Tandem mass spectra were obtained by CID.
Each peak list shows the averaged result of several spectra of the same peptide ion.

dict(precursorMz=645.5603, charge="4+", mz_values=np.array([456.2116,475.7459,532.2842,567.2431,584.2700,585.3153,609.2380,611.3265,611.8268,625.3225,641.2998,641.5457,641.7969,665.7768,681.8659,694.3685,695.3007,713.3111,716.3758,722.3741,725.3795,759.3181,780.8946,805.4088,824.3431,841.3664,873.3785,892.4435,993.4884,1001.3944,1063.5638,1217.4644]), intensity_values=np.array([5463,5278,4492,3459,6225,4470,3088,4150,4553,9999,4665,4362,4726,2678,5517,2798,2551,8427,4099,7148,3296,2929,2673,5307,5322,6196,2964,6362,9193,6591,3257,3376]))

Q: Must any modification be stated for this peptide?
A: Yes - carbamidomethylation on C14.

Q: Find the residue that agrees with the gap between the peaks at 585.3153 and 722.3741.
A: Subtraction gives 137.0588, which matches the residue mass of histidine (H) (137.0589).

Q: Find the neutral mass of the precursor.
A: 2578.212 Da, from (m/z − 1.00728) × 4.

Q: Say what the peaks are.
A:
456.2116	y4
584.2700	y5
713.3111	y6
841.3664	y7
1001.3944	y8
1217.4644	y10
609.2380	y10²⁺
665.7768	y11²⁺
585.3153	b5
722.3741	b6
475.7459	b8²⁺
1063.5638	b9
532.2842	b9²⁺
625.3225	b10²⁺
681.8659	b11²⁺
725.3795	b12²⁺
567.2431	y5-NH3
695.3007	y6-H2O
824.3431	y7-NH3
716.3758	b12-H2O²⁺
780.8946	b13-H2O²⁺
694.3685	a6
641.2998	prec-NH3⁴⁺
641.5457	prec-NH3⁴⁺ iso1
641.7969	prec-NH3⁴⁺ iso2

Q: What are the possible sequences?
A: KEIVDHIDLWLSEC(cam)QEQGHDK
Conf.: secure, 99%

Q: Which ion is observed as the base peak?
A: m/z 625.3225 corresponds to b10²⁺, i.e. the first 10 residues (KEIVDHIDLW), charge 2+.